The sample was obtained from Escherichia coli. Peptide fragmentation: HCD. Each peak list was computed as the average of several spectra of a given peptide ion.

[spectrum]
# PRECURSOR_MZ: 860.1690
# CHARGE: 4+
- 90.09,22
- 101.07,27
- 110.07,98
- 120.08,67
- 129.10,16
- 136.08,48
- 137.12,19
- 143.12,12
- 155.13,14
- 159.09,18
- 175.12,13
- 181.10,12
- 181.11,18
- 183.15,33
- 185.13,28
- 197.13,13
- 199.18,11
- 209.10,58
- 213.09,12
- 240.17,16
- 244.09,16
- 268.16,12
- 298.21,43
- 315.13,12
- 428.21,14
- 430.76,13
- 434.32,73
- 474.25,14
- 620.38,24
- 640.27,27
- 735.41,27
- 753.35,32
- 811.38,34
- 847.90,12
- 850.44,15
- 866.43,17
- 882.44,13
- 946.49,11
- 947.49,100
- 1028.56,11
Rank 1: HATNSELLCEAFLH(cam)AFT(cam)GQPLPD(cam)DADLR(cam)K (0.15); or HATNSELLCEAFLH(cam)AFT(cam)GQPLPDD(cam)ADLR(cam)K (0.15); or HATNSELLCEAFLH(cam)AFT(cam)GQPLPDDAD(cam)LR(cam)K (0.15); or something unlisted (0.55)
Peak annotations (best match): 209.10 [b2], 640.27 [b6], 753.35 [b7], 866.43 [b8], 847.90 [b15²⁺], 129.10 [y1-H2O], 181.11 [a2], 101.07 [immonium Q], 110.07 [immonium H], 120.08 [immonium F]